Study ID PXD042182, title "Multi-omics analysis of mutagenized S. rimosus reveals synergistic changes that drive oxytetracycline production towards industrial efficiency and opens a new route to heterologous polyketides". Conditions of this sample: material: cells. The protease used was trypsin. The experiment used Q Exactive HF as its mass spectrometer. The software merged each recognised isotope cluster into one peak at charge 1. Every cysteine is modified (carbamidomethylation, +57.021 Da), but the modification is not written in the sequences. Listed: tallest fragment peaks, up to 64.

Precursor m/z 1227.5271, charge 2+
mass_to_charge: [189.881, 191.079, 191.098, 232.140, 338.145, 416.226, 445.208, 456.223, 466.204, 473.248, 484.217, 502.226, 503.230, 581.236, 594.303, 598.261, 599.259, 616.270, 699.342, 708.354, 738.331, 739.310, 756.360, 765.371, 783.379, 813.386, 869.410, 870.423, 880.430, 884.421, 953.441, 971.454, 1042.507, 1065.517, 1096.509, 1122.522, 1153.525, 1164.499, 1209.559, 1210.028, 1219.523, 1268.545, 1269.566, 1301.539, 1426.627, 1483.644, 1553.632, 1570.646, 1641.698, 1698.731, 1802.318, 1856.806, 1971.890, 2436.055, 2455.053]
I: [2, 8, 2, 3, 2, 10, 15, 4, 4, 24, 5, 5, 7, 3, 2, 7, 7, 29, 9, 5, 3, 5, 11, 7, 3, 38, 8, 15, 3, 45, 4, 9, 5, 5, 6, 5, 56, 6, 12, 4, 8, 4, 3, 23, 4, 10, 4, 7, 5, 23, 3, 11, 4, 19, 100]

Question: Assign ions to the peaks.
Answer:
y2 232.140
b5-18 338.145
y4 416.226
y5-17 456.223
b7-18 466.204
y5 473.248
b7 484.217
b8-17 581.236
b8 598.261
y7 699.342
b10-17 739.310
y8 756.360
y9 813.386
y10 884.421
y12 1096.509
y13 1153.525
y14 1268.545
b17 1301.539
y16 1426.627
y17 1483.644
b20-17 1553.632
b20 1570.646
b21 1641.698
y20 1698.731
y22 1856.806

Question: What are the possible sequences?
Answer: PGGSGGANGTGGTGGTDGPDAGGPEGPSGR (secure)

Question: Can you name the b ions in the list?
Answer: b7, b8, b17, b20 and b21.

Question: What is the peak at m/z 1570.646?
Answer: At m/z 1570.646 the ion is b20, which denotes the first 20 residues (PGGSGGANGTGGTGGTDGPD), charge 1+.

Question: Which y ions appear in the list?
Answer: y2, y4, y5, y7, y8, y9, y10, y12, y13, y14, y16, y17, y20 and y22.

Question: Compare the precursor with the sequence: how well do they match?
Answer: Since the calculated m/z is 1227.5293, the error works out to -1.8 ppm.